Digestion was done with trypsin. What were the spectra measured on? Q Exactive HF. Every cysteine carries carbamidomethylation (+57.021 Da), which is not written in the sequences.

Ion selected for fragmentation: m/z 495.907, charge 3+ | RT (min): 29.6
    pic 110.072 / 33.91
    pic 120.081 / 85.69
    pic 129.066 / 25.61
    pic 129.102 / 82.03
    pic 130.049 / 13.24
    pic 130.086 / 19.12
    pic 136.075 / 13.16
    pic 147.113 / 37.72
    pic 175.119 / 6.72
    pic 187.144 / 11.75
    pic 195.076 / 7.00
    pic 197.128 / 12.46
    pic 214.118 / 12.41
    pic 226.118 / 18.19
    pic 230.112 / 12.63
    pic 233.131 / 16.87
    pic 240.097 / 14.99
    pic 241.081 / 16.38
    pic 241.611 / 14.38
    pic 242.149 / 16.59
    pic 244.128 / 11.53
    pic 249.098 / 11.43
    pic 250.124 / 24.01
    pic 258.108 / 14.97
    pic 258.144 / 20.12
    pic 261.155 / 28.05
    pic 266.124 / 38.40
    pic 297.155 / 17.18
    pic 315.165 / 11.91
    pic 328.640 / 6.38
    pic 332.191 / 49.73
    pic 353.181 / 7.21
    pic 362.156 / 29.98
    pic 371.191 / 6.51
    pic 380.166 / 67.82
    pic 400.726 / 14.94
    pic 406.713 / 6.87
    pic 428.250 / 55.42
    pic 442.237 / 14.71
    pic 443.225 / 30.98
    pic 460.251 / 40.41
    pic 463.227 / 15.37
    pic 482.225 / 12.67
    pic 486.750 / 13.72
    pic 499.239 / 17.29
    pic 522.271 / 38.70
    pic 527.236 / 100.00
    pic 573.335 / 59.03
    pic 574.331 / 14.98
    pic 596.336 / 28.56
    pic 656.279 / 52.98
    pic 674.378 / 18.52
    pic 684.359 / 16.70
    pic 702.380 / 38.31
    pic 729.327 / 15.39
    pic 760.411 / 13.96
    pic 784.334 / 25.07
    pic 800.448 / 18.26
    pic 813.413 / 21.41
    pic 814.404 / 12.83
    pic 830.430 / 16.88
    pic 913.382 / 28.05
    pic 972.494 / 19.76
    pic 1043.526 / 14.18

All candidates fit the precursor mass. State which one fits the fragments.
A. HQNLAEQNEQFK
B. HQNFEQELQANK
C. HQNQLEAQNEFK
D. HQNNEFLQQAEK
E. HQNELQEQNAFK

B, peptide HQNFEQELQANK.

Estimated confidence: 99%
Identified fragments:
527.236,b4
120.081,immonium F
129.102,y1-H2O
380.166,b3
573.335,y5
656.279,b5
332.191,y3
460.251,y4
266.124,b2
702.380,y6
147.113,y1
110.072,immonium H
443.225,y4-NH3
362.156,b3-H2O
261.155,y2
913.382,b7
784.334,b6
813.413,y7-NH3
130.086,y1-NH3
499.239,a4
830.430,y7
684.359,y6-H2O
242.149,LQ internal
240.097,EQ-H2O internal
258.108,EQ internal
442.237,y4-H2O
230.112,EQ-CO internal
315.165,y3-NH3
244.128,y2-NH3
249.098,b2-NH3
353.181,QEL-H2O internal
406.713,y7-H2O^2+
371.191,QEL internal
328.640,b5^2+